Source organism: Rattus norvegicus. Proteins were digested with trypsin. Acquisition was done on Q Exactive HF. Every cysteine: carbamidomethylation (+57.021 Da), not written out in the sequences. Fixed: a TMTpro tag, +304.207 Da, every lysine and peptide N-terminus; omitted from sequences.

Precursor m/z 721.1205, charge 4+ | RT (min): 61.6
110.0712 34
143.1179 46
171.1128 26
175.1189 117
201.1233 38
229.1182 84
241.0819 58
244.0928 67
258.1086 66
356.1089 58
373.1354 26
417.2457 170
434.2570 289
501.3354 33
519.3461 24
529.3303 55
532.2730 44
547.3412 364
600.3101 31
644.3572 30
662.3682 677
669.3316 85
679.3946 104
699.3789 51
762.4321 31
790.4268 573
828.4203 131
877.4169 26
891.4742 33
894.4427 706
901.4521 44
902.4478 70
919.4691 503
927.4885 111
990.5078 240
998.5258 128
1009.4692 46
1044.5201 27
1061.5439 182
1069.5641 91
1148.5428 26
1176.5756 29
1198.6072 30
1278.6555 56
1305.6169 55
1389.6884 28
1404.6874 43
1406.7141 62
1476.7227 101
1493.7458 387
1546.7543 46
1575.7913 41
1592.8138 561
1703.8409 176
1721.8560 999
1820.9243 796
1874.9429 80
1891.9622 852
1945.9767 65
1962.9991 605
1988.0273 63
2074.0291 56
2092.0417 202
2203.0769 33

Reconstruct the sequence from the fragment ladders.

The neutral mass calculated from the precursor m/z 721.1205 and charge 4+ is 2880.453 Da.

y series, C-terminal residue first, counted from water plus a proton (19.018):
y1 175.1189: +156.1011 = R
y3 417.2457: +242.1268 = possibly E + L/I (order not shown)
y4 532.2730: +115.0273 = D
y5 669.3316: +137.0586 = H
y7 894.4427: +225.1111 = possibly P + Q (order not shown)
y8 1009.4692: +115.0265 = D
y10 1278.6555: +269.1863 = possibly L/I + R (order not shown)
y11 1406.7141: +128.0586 = Q
y12 1493.7458: +87.0317 = S
y13 1592.8138: +99.0680 = V
y14 1721.8560: +129.0422 = E
y15 1820.9243: +99.0683 = V
y16 1891.9622: +71.0379 = A
y17 1962.9991: +71.0369 = A
y18 2092.0417: +129.0426 = E
Subtracting the last y ion from MH+: 789.42 = a stretch that the mass alone does not identify

b ladder (N-terminus first), start = proton (1.007):
b1 434.2570: +433.2497 = E with the terminal +304.21
b2 547.3412: +113.0842 = L/I
b3 662.3682: +115.0270 = D
b4 790.4268: +128.0586 = Q
b5 919.4691: +129.0423 = E
b6 990.5078: +71.0387 = A
b7 1061.5439: +71.0361 = A
b ion 1988.0273: +926.4834 = a stretch that the mass alone does not identify

The steps fix ELDQEAAVEVSQ(269.1863 Da)D(225.1111 Da)HD(242.1268 Da)R, where a mass stands for residues that they leave open. Leu and Ile weigh the same, so both are written L.

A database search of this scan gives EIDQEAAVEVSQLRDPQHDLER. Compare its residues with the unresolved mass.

Gap 269.1863 -> LR (269.185)
Gap 225.1111 -> PQ (225.111)
Gap 242.1268 -> LE (242.127)
Its calculated mass is 2880.454 Da, and the precursor gives 2880.453.

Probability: 99%
Interpreted peaks: 175.1189 (y1); 417.2457 (y3); 532.2730 (y4); 669.3316 (y5); 894.4427 (y7); 1009.4692 (y8); 1278.6555 (y10); 1406.7141 (y11); 1493.7458 (y12); 1592.8138 (y13); 1721.8560 (y14); 1820.9243 (y15); 1891.9622 (y16); 1962.9991 (y17); 2092.0417 (y18); 434.2570 (b1); 547.3412 (b2); 662.3682 (b3); 790.4268 (b4); 919.4691 (b5); 990.5078 (b6); 1061.5439 (b7); 1988.0273 (b15); 877.4169 (y7-NH3); 1148.5428 (y9-NH3); 1389.6884 (y11-NH3); 1476.7227 (y12-NH3); 1575.7913 (y13-NH3); 1703.8409 (y14-H2O); 1874.9429 (y16-NH3); 1945.9767 (y17-NH3); 2074.0291 (y18-H2O); 2203.0769 (y19-NH3); 529.3303 (b2-H2O); 644.3572 (b3-H2O); 901.4521 (b5-H2O); 902.4478 (b5-NH3); 1044.5201 (b7-NH3); 519.3461 (a2); 762.4321 (a4); 891.4742 (a5); 143.1179 (internal AV-CO); 171.1128 (internal AV); 201.1233 (internal ID-CO); 229.1182 (internal ID); 244.0928 (internal DQ); 258.1086 (internal QE); 373.1354 (internal DQE); 110.0712 (imm H)